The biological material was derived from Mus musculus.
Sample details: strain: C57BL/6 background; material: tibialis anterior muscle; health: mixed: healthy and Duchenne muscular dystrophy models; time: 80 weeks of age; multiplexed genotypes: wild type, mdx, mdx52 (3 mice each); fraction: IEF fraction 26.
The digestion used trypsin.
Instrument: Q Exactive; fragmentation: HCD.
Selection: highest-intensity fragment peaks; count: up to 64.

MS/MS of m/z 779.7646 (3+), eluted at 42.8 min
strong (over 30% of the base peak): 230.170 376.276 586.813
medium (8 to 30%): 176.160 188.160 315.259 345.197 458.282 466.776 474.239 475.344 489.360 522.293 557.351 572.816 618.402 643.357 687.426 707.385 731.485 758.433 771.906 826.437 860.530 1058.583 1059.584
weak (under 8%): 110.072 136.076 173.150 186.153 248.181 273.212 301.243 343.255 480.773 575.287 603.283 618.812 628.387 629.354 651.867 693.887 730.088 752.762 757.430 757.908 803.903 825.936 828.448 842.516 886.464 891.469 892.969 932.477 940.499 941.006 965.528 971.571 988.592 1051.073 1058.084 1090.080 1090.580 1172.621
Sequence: (tmt)-DEEK(tmt)M(ox)ELQEIQ(deam)LK(tmt), probability 50%; alternatively (tmt)-DEEK(tmt)M(ox)EIQEIQ(deam)LK(tmt), probability 50%
Leucine and isoleucine cannot be told apart here.
Matched peaks, assuming the first:
230.170	intact tag
376.276	y1
489.360	y2
758.433	precursor-CH4SO+++
618.402	y3
345.197	b1
731.485	y4
860.530	y5
474.239	b2
480.773	b4++
618.812	b6++
988.592	y6
603.283	b3
842.516	y5-H2O
575.287	a3
803.903	b9++
1172.621	b6-CH4SO